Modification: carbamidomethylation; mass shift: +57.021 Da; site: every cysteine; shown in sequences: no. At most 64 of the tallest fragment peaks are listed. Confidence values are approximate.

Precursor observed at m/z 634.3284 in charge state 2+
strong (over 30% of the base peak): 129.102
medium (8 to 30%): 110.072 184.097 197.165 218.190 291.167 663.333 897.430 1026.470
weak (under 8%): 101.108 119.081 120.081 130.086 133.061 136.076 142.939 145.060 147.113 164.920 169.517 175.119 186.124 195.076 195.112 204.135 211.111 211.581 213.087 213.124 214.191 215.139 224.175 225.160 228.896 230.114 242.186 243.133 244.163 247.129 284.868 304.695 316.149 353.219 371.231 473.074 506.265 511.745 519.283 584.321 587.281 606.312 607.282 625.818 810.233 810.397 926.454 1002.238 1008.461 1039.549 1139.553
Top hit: KIESFGSK[Succinyl]SGK
Confidence in the match: 99%
Formula: C55H90N14O20
Mass error: -2.6 ppm
Share of listed intensity explained: 63%
From protein: Peptidyl-prolyl cis-trans isomerase F, mitochondrial (Ppif, Q99KR7)
Protein's organism: Mus musculus
Measured neutral mass: 1266.642 Da
Annotated peaks:
a1	101.11
immonium F	120.08
y1-H2O	129.10
y1-NH3	130.09
y1	147.11
y2-H2O	186.12
y2	204.14
a2	214.19
b2-H2O	224.18
b2-NH3	225.16
b2	242.19
y3	291.17
b3-H2O	353.22
b3	371.23
y4	519.28
y5	606.31
precursor-NH3++	625.82
y6	663.33
y7	810.40
y8	897.43
y9-H2O	1008.46
y9	1026.47
y10	1139.55

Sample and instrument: The analysed material came from Mus musculus. Recorded for this sample: strain: C57BL/6; material: brain tissue; treatment: sham (saline injection); time: 3 days after surgery; extract: succinyllysine-enriched peptides. The digestion used trypsin. The mass spectrometer used was Q Exactive HF, with HCD as the fragmentation method.